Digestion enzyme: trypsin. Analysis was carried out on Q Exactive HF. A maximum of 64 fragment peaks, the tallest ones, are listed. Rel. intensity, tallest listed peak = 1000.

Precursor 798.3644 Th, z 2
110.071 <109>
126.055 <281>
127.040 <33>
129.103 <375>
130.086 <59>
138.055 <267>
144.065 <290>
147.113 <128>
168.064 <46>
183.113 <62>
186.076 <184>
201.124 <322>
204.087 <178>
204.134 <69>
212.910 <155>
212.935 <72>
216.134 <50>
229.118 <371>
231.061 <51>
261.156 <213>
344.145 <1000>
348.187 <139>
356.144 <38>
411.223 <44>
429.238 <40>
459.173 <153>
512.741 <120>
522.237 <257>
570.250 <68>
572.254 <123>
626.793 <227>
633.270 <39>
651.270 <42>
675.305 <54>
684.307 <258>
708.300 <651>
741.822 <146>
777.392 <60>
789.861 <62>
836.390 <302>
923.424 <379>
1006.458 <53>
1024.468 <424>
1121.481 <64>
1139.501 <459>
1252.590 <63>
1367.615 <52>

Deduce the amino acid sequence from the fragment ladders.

Precursor m/z = 798.3644, charge = 2+, neutral mass = 1594.714 Da.

y series, read from the C-terminus, beginning at water plus a proton (19.018):
y1 147.113: +128.095 = K
y2 204.134: +57.021 = G
y3 261.156: +57.022 = G
y4 348.187: +87.031 = S
y(n) 522.237: +174.050 = tentatively S + S
y(n) 651.270: +129.033 = E
y(n) 708.300: +57.030 = G
y(n) 836.390: +128.090 = K
y(n) 923.424: +87.034 = S
y(n) 1024.468: +101.044 = T
y(n) 1139.501: +115.033 = D
y(n) 1252.590: +113.089 = L/I
y(n) 1367.615: +115.025 = D
Last y -> MH+ (whole peptide): 228.11 = a gap that may be D + L/I, or E + V, or M + P (this step gives no order)

The b ions, taken from the N-terminus, build up from a proton (1.007):
b2 229.118: +228.111 = a gap that may be D + L/I, or E + V, or M + P (this step gives no order)
b3 344.145: +115.027 = D
b5 572.254: +228.109 = a gap that may be D + L/I, or E + V, or M + P (this step gives no order)

Combined: <gap 228.111>DLDTSKGE<gap 174.050>SGGK. These steps give only the mass of each gap. Mass does not tell L from I, so L stands for either.

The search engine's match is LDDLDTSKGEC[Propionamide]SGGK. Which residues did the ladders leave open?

228.111 = LD (calculated 228.111)
174.050 = C[Propionamide] (calculated 174.046)
Total: 1594.714 Da calculated, 1594.714 Da from the precursor.

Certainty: fairly confident
Peak annotations:
y1-18 129.103
y1-17 130.086
y1 147.113
a2 201.124
y2 204.134
SK internal 216.134
b2 229.118
DD internal 231.061
y3 261.156
b3 344.145
y4 348.187
DDLD internal 459.173
y10^2 512.741
y5 522.237
y11^2 570.250
b5 572.254
y12^2 626.793
y6-18 633.270
y6 651.270
y13-18^2 675.305
y13^2 684.307
y7 708.300
y14^2 741.822
parent-17^2 789.861
y8 836.390
y9 923.424
y10-18 1006.458
y10 1024.468
y11-18 1121.481
y11 1139.501
y12 1252.590
y13 1367.615